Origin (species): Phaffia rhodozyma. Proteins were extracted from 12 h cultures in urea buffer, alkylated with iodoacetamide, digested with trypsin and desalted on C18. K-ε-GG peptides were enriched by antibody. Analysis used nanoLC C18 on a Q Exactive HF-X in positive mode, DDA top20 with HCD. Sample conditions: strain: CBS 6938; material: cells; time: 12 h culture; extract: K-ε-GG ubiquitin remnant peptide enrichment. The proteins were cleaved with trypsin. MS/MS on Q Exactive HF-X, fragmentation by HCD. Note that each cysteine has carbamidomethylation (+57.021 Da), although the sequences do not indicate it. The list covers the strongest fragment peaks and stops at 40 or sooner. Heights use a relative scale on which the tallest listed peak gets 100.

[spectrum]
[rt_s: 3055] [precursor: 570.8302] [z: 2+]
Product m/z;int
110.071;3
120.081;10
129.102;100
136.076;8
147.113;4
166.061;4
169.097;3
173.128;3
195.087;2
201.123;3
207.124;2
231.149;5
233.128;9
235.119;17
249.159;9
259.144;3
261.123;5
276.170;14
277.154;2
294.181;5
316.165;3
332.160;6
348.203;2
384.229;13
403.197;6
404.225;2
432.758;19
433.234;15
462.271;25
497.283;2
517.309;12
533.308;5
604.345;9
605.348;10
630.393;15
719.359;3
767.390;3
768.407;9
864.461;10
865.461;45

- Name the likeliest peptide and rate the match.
  YLPHIIASAR
Probability: 0.99

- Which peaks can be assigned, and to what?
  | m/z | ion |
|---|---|
| 110.071 | imm H |
| 136.076 | imm Y |
| 249.159 | a2 |
| 259.144 | b2-H2O |
| 277.154 | b2 |
| 316.165 | y3-NH3 |
| 348.203 | internal LPH |
| 384.229 | y7(2+) |
| 404.225 | y4 |
| 432.758 | y8(2+) |
| 517.309 | y5 |
| 630.393 | y6 |
Probable second peptide in the scan: FKPYAAPAFK (2+), giving y1 147.113, b2 276.170, y2 294.181, y4 462.271, y5 533.308, y6 604.345, y8 864.461